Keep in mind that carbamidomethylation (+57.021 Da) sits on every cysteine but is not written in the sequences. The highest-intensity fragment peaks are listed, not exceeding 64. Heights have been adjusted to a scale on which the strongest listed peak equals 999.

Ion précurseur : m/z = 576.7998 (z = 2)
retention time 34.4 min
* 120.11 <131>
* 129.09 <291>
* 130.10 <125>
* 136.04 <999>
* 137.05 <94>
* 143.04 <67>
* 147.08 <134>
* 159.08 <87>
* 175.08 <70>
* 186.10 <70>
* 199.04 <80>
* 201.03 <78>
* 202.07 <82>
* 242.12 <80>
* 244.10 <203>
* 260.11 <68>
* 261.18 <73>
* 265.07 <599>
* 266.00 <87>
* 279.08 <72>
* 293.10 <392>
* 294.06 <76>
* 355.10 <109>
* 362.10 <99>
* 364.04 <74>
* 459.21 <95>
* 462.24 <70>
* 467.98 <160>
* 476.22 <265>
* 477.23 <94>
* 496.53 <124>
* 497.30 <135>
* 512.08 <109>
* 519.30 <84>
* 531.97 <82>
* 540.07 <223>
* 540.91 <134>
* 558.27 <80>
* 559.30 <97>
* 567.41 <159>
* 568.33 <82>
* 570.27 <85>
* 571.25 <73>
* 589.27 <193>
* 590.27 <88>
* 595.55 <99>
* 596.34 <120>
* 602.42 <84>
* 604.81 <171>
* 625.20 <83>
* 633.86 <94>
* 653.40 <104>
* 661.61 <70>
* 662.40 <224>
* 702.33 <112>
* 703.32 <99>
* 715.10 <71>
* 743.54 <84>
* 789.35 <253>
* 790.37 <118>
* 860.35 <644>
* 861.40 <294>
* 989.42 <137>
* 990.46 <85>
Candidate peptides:
  YEASLINSQK, 0.99
Molecular formula: C50H81N13O18
Monoisotopic mass: 1151.5823 Da
Backbone bonds with an ion: 8 of 9
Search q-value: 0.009
Source protein: Uncharacterized protein (A0A913WWE5)
Position in protein: 250-259
Identified fragments:
- y1-H2O, 129.09
- y1, 147.08
- a2, 265.07
- b2, 293.10
- y3, 362.10
- b3, 364.04
- y4-NH3, 459.21
- y4, 476.22
- y4 13C, 477.23
- y5, 589.27
- y5 13C, 590.27
- y6, 702.33
- y7, 789.35
- y7 13C, 790.37
- y8, 860.35
- y8 13C, 861.40
- y9, 989.42
- y9 13C, 990.46

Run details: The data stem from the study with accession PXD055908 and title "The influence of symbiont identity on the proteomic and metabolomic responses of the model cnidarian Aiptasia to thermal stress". Sample species: Exaiptasia diaphana. Sample conditions: material: host tissue fraction (symbionts removed). The enzyme used for digestion was trypsin. Instrument: Orbitrap Fusion Lumos (fragmentation by HCD). Expect fragment mass errors of up to 0.5 m/z.